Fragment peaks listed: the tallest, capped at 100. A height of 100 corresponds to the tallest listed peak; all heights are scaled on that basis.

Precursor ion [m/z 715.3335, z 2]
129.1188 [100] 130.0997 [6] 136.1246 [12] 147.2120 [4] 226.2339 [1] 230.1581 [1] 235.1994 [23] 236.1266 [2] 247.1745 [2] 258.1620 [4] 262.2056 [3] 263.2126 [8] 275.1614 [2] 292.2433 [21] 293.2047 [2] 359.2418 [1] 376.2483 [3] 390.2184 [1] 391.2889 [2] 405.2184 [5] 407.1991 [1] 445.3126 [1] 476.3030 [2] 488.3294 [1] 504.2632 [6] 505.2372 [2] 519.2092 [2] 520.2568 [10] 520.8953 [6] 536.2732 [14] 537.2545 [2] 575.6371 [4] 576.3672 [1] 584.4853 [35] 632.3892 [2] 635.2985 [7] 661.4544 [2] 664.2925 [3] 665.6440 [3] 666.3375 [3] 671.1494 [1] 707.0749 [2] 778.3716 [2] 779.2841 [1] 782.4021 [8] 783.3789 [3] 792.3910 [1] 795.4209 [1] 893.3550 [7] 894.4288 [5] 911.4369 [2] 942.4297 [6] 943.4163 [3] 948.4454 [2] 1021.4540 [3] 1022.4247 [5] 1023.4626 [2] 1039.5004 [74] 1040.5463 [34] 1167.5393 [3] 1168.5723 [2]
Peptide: VYKPC[Carbamidomethyl]FVC[Carbamidomethyl]NDK (low)
Measured neutral mass: 1428.652 Da
Ions assigned:
778.3716 b_6-NH3
1022.4247 y_8-NH3
1167.5393 y_9

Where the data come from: Recorded for this sample: run type: standard. Spectra were acquired by HCD fragmentation. Source: synthetic peptides.